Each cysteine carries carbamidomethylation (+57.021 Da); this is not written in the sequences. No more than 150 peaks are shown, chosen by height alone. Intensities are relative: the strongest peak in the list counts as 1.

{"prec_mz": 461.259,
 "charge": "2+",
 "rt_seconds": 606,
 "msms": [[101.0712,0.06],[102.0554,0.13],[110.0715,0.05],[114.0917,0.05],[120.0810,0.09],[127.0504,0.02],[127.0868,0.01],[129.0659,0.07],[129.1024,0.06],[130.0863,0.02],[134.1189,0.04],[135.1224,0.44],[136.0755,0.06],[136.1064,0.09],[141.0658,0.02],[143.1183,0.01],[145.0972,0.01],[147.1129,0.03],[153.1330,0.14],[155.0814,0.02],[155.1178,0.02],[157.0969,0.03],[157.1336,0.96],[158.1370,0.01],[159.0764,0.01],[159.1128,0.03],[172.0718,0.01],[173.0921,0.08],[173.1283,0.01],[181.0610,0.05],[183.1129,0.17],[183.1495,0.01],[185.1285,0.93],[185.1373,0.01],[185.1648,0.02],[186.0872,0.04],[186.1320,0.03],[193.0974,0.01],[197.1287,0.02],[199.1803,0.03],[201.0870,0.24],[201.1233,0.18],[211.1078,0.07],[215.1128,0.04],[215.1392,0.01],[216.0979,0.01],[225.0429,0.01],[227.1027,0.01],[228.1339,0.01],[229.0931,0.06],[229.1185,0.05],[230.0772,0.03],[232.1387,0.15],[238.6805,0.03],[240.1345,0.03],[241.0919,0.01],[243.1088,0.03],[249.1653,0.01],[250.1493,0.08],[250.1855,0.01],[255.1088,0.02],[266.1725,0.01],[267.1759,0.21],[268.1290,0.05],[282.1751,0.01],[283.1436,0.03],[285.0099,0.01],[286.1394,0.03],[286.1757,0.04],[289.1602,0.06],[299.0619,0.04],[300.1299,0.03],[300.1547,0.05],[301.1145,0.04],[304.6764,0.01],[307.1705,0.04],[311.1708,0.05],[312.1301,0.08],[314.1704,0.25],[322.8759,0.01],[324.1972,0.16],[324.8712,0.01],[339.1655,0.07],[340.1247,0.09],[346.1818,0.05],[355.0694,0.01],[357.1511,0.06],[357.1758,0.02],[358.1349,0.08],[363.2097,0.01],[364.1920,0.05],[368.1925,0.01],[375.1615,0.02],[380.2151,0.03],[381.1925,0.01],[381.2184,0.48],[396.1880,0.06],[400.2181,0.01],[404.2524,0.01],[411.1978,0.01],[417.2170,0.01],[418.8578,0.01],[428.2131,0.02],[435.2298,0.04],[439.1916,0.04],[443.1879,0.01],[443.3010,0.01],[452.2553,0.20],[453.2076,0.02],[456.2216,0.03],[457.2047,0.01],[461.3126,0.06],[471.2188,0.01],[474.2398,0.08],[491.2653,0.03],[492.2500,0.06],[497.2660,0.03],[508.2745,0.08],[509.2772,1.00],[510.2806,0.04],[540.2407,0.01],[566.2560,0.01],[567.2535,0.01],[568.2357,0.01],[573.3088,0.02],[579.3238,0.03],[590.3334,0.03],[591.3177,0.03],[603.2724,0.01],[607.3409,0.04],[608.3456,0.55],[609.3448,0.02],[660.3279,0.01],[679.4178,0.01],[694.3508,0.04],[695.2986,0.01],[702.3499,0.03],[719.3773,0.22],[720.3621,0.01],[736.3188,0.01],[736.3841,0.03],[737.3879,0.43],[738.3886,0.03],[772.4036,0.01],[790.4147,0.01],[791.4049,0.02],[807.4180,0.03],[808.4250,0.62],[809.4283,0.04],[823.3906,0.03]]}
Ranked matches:
- IAEVGAGGNK(+6) (99%)
Modifications: a heavy SILAC label on K10; Formula: C32[13C]6H66N12O14; Calculated monoisotopic mass: 920.5023 Da; Matched intensity: 74%; Bonds covered: 9 of 9; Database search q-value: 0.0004; Protein match: Transcriptional activator protein Pur-alpha (Pura, P42669); Residues: 87-96; Taxon: Mus musculus; Observed mass: 920.503 Da; Order not shown by the fragments: none
Identified fragments: 153.1330: y1; 267.1759: y2; 324.1972: y3; 381.2184: y4; 452.2553: y5; 509.2772: y6; 608.3456: y7; 304.6764: y7^2; 737.3879: y8; 808.4250: y9; 185.1285: b2; 314.1704: b3; 135.1224: y1-18; 136.1064: y1-17; 249.1653: y2-18; 250.1493: y2-17; 307.1705: y3-17; 363.2097: y4-18; 364.1920: y4-17; 435.2298: y5-17; 492.2500: y6-17; 591.3177: y7-17; 719.3773: y8-18; 720.3621: y8-17; 790.4147: y9-18; 791.4049: y9-17; 157.1336: a2; 286.1757: a3; 101.0712: int. GA-28; 129.0659: int. GA; 129.1024: int. VG-28; 157.0969: int. VG; 172.0718: int. GN; 173.0921: int. AE-28; 186.0872: int. GAG; 201.0870: int. AE; 201.1233: int. EV-28; 211.1078: int. EV-18; 228.1339: int. VGA; 229.0931: int. GGN; 229.1185: int. EV; 243.1088: int. GAGG; 268.1290: int. EVG-18; 286.1394: int. EVG; 300.1299: int. AGGN; 300.1547: int. AEV; 357.1758: int. AEVG; 102.0554: imm. E; 158.1370: a2 isotope; 510.2806: y6 isotope; 609.3448: y7 isotope; 738.3886: y8 isotope; 809.4283: y9 isotope

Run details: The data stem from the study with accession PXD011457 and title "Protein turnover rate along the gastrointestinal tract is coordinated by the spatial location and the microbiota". Source species: Mus musculus. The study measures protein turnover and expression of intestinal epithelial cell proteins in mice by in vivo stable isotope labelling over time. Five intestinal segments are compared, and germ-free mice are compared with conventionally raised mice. The enzyme used for digestion was trypsin. Dissociation method: HCD.